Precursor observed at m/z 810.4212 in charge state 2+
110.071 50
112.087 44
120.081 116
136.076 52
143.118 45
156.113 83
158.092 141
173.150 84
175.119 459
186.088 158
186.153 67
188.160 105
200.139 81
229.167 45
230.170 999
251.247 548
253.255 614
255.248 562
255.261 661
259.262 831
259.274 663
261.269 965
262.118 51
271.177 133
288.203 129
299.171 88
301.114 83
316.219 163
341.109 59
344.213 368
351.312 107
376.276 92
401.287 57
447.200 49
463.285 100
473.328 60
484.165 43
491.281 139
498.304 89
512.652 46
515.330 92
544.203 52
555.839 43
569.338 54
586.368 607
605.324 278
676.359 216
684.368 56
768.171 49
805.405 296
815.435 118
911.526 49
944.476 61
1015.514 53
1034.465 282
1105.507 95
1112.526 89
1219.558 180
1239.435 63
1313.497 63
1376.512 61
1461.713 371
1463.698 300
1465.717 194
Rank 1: [TMT6plex]-NFNAENDANILR
Chance of being right: 99%
Formula: C66[13C]4H111N20[15N]O23
Monoisotopic mass: 1618.8266 Da
Precursor mass error: +0.8 ppm
Explained intensity: 43%
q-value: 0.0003
Species: Mytilus galloprovincialis
Residues the ladder does not order: N6-D7
Marked peaks:
110.071 50 ?
112.087 44 immonium R-NH3
120.081 116 immonium F
136.076 52 ?
143.118 45 ?
156.113 83 ?
158.092 141 y1-NH3
173.150 84 ?
175.119 459 y1
186.088 158 ?
186.153 67 ?
188.160 105 ?
200.139 81 ?
229.167 45 ?
230.170 999 whole tag
251.247 548 ?
253.255 614 ?
255.248 562 ?
255.261 661 ?
259.262 831 ?
259.274 663 ?
261.269 965 ?
262.118 51 ?
271.177 133 y2-NH3
288.203 129 y2
299.171 88 int. ANI
301.114 83 int. NDA
316.219 163 a1
341.109 59 ?
344.213 368 b1
351.312 107 ?
376.276 92 ?
401.287 57 y3
447.200 49 ?
463.285 100 a2
473.328 60 ?
484.165 43 ?
491.281 139 b2
498.304 89 y4-NH3
512.652 46 ?
515.330 92 y4
544.203 52 ?
555.839 43 ?
569.338 54 y5-NH3
586.368 607 y5
605.324 278 b3
676.359 216 b4
684.368 56 y6-NH3
768.171 49 ?
805.405 296 b5
815.435 118 y7
911.526 49 ?
944.476 61 y8
1015.514 53 y9
1034.465 282 b7
1105.507 95 b8
1112.526 89 y10-NH3
1219.558 180 b9
1239.435 63 ?
1313.497 63 ?
1376.512 61 ?
1461.713 371 ?
1463.698 300 ?
1465.717 194 ?

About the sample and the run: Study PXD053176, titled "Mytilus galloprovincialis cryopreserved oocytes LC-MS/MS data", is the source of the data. organism=Mytilus galloprovincialis. The sample: material: oocytes; multiplexed conditions: seawater control, DMSO 1.5 M, ethylene glycol 1.5 M, each cryoprotectant with flash freezing or monitored slow freezing; fraction: 3. Digestion of the proteins employed trypsin. MS instrument: LTQ Orbitrap Elite.